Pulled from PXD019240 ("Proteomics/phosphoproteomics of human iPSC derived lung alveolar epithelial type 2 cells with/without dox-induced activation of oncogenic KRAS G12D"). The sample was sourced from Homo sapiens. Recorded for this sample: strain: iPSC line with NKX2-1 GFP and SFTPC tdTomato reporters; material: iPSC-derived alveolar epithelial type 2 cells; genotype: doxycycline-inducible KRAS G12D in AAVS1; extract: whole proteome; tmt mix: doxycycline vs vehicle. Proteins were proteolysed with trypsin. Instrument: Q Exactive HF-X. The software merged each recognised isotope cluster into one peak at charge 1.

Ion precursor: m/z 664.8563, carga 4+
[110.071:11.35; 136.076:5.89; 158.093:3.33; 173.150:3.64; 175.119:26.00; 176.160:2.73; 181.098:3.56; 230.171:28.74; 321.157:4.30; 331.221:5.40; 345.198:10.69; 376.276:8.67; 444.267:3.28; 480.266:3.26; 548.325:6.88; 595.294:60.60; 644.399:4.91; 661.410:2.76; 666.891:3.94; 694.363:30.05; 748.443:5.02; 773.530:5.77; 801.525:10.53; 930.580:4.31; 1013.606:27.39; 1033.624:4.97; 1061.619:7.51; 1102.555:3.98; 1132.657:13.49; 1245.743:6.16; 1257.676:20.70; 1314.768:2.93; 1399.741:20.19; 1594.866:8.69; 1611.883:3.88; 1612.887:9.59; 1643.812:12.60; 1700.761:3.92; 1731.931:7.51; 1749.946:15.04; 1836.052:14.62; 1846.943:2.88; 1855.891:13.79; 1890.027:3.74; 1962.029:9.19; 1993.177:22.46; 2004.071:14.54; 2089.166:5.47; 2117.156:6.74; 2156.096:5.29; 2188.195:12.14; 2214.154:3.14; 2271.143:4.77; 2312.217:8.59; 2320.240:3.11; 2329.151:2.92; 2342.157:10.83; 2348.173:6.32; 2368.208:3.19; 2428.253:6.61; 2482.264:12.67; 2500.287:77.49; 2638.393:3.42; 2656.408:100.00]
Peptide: [+229.1629]-DVK[+229.1629]PDEDMSGK[+229.1629]NIAMYR (confidence 0.99)
Molecular formula: C106[13C]12H193N26[15N]3O35S2 | Monoisotopic mass: 2655.3969 Da | Precursor mass error: -0.3 ppm | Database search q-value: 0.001 | Protein: Sickle tail protein homolog (KIAA1217, Q5T5P2)
Interpreted peaks: 136.08 -> immonium Y | 158.09 -> y1-NH3 | 175.12 -> y1 | 230.17 -> whole tag | 321.16 -> y2-NH3 | 345.20 -> b1 | 444.27 -> b2 | 773.53 -> a3 | 801.53 -> b3 | 1013.61 -> b5 | 1257.68 -> b7 | 1399.74 -> y10 | 1643.81 -> y12 | 1855.89 -> y14 | 1890.03 -> b11 | 2004.07 -> b12 | 2089.17 -> a13 | 2117.16 -> b13 | 2188.20 -> b14 | 2312.22 -> y16 | 2656.41 -> precursor